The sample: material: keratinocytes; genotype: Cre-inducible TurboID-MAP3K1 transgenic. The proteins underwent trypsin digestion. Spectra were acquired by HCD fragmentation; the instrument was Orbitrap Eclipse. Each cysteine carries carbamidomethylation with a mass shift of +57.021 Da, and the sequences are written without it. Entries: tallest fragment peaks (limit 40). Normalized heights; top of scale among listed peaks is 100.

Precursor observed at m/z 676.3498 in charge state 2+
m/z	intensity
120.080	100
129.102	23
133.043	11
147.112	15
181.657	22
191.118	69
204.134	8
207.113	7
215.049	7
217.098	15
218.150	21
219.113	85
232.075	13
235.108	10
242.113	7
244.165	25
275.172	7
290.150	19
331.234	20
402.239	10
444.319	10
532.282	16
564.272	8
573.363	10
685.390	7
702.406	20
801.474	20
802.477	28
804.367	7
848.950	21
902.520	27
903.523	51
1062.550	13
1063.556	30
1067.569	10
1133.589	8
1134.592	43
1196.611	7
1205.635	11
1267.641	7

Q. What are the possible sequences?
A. FAACTVEEILAK
Confidence in the match: secure

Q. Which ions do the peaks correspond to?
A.
147.11: y1+
218.15: y2+
331.23: y3+
444.32: y4+
573.36: y5+
702.41: y6+
801.47: y7+
902.52: y8+
1062.55: y9+
1133.59: y10+
219.11: b2+
290.15: b3+
129.10: y1-H2O+
191.12: a2+
232.08: int(AC)
120.08: Imm-F
133.04: Imm-C(cam)

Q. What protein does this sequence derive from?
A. 182 kDa tankyrase-1-binding protein (Tnks1bp1, P58871), residues 156 to 167.